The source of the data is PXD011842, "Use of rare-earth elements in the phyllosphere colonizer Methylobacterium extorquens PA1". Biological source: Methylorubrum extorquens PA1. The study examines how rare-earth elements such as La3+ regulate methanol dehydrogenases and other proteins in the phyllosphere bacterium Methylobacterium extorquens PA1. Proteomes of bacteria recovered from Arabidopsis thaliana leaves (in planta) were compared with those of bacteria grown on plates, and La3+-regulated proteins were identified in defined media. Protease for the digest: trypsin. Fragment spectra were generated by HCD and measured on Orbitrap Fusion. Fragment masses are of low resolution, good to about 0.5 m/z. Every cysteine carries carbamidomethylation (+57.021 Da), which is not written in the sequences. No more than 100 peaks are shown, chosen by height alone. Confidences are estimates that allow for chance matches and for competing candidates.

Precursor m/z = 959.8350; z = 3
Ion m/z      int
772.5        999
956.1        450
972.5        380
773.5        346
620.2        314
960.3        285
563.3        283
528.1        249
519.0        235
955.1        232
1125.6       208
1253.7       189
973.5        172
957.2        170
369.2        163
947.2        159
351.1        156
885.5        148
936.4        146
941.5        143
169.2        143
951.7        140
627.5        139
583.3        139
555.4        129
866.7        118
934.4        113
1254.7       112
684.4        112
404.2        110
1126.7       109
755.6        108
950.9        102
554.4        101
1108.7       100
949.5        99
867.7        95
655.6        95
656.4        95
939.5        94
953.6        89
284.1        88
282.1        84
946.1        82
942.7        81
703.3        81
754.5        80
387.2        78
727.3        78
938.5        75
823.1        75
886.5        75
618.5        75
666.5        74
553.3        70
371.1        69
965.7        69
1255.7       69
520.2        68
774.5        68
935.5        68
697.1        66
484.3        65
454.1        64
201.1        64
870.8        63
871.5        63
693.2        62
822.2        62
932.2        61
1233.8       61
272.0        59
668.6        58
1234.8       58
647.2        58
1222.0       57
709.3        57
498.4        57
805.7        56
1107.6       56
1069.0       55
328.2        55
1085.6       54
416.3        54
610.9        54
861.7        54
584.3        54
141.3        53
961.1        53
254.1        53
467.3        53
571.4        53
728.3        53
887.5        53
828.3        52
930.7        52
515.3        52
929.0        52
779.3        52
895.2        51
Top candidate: VNGQAITAADLAIAAEDPALSLPGVDEGAK
Chance of being right: 0.90
Modifications: none
Chemical formula: C124H205N33O45
Calculated monoisotopic mass: 2876.4767 Da
Mass error: +2.2 ppm
Share of listed intensity explained: 38%
Bonds covered: 12 of 29
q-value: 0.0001
Peak annotations: 201.1 [y2-NH3]; 254.1 [b3-NH3]; 404.2 [y4]; 555.4 [a6]; 583.3 [b6]; 584.3 [b6 isotope]; 620.2 [b13^2+]; 627.5 [y13^2+]; 684.4 [b7]; 754.5 [y8-H2O]; 755.6 [b16^2+ or b8]; 772.5 [y8]; 773.5 [y8 isotope]; 861.7 [b18^2+]; 885.5 [y9]; 886.5 [y9 isotope]; 941.5 [b10]; 953.6 [b20^2+]; 972.5 [y10]; 973.5 [y10 isotope]; 1085.6 [y11]; 1125.6 [b12]; 1126.7 [b12 isotope]; 1253.7 [y13]; 1254.7 [y13 isotope]